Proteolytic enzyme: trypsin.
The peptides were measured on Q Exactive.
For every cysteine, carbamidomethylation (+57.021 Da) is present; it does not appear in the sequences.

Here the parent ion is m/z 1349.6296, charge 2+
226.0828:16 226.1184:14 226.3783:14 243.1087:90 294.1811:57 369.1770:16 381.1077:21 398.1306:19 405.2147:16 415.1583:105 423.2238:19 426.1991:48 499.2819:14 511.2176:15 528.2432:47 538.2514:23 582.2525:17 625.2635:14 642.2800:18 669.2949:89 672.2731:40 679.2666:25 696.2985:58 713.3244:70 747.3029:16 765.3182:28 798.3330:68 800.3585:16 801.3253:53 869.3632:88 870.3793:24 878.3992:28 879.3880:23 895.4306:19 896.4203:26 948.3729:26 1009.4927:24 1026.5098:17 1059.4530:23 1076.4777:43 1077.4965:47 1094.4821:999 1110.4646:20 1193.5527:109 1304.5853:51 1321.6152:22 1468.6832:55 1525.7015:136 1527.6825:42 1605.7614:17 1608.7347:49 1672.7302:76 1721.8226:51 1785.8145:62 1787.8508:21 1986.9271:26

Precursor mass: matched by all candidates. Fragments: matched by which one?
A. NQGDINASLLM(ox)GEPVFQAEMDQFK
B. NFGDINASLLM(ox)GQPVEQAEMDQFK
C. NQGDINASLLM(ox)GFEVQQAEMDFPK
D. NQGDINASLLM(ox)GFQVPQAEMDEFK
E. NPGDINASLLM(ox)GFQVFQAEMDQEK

The peptide is NQGDINASLLM(ox)GFQVPQAEMDEFK (D).

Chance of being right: 99%
Fragment matches: 294.1811 y2, 423.2238 y3, 538.2514 y4, 669.2949 y5, 798.3330 y6, 869.3632 y7, 1094.4821 y9, 1193.5527 y10, 1321.6152 y11, 1468.6832 y12, 1525.7015 y13, 1672.7302 y14, 1785.8145 y15, 243.1087 b2, 415.1583 b4, 528.2432 b5, 642.2800 b6, 713.3244 b7, 800.3585 b8, 1026.5098 b10, 405.2147 y3-18, 1076.4777 y9-18, 1304.5853 y11-17, 1608.7347 y14-64, 1721.8226 y15-64, 1077.4965 y19-17^2, 226.0828 b2-17, 398.1306 b4-17, 511.2176 b5-17, 625.2635 b6-17, 696.2985 b7-17, 895.4306 b9-18, 896.4203 b9-17, 1009.4927 b10-17, 226.1184 int PQ, 426.1991 int PQAE